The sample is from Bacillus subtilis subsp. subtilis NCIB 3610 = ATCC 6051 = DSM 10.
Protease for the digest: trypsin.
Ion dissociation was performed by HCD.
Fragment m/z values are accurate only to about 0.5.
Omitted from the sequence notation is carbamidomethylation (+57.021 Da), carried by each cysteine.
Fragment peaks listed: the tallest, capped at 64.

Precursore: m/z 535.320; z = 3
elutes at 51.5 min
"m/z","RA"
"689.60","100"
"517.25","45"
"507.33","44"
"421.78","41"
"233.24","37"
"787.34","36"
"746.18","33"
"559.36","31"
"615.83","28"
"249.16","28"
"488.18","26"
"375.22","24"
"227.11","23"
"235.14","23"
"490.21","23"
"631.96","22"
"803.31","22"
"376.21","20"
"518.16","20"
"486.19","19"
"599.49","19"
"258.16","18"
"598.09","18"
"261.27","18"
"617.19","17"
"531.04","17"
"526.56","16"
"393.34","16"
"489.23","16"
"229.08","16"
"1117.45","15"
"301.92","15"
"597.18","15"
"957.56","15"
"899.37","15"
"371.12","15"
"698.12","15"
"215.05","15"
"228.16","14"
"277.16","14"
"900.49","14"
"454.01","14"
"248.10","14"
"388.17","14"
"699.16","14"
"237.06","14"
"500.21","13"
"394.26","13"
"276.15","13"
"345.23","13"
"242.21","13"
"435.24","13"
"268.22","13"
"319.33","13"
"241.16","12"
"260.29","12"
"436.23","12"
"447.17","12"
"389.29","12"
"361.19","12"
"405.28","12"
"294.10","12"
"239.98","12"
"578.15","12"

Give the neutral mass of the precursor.
1602.938 Da. Working: subtract the proton mass 1.00728 from the m/z, then multiply by 3.

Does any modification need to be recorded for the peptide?
No, none to report.

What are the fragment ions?
689.60 is y12^2, 746.18 is y13^2, 559.36 is y10^2, 615.83 is y11^2 or b11^2, 488.18 is y4, 375.22 is y3, 227.11 is b2, 803.31 is y7, 1117.45 is y10, 276.15 is y2

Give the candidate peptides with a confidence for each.
ILFLDAKDSILVTR
Chance of being right: 0.99

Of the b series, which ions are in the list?
b2.

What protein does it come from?
Nucleotide-binding protein YvcJ (yvcJ, O06973), residues 94 to 107.

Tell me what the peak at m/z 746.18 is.
The peak at m/z 746.18 belongs to y13^2, i.e. the last 13 residues (LFLDAKDSILVTR), charge 2+.